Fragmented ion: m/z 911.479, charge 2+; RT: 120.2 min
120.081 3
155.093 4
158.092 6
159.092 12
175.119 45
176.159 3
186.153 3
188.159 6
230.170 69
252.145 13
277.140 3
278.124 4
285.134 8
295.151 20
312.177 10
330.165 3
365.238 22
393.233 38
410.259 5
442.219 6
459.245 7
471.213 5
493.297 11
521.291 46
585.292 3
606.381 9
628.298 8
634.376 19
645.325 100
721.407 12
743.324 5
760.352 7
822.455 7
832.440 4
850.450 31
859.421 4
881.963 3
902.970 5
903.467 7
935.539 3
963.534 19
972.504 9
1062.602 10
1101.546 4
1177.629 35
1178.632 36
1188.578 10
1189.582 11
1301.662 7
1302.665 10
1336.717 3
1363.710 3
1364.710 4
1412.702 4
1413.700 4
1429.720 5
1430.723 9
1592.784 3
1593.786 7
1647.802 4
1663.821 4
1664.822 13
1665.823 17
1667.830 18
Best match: [TMT6plex]-YQLSELVDWFHR
Estimated probability: 99%
Not ruled out: none close
Theoretical neutral mass: 1820.9413 Da; Backbone bonds with an ion: 11 of 11; Neutral mass: 1820.943 Da; Residues whose order the peaks leave open: none
What each peak is:
120.081,imm. F
158.092,y1-NH3
159.092,imm. W
175.119,y1
230.170,tag ion
285.134,int FH
295.151,y2-NH3
312.177,y2
330.165,int LSE
365.238,a1
393.233,b1
442.219,y3-NH3
459.245,y3
471.213,int WFH
493.297,a2
521.291,b2
606.381,a3
628.298,y4-NH3
634.376,b3
645.325,y4
721.407,b4
743.324,y5-NH3
760.352,y5
822.455,a5
832.440,b5-H2O
850.450,b5
859.421,y6
902.970,prec-NH3++
903.467,prec-NH3++ isotope
935.539,a6
963.534,b6
972.504,y7
1062.602,b7
1101.546,y8
1177.629,b8
1178.632,b8 isotope
1188.578,y9
1189.582,y9 isotope
1301.662,y10
1302.665,y10 isotope
1363.710,b9
1364.710,b9 isotope
1412.702,y11-NH3
1413.700,y11-NH3 isotope
1429.720,y11

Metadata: Species sampled: Drosophila melanogaster. The sample: run type: fraction series; strain: w1118; material: thorax (skeletal muscle), male; mixed conditions: age 1 week and 8 weeks; fraction: 9. Digestion: trypsin. Recorded with HCD fragmentation (instrument: Orbitrap Fusion).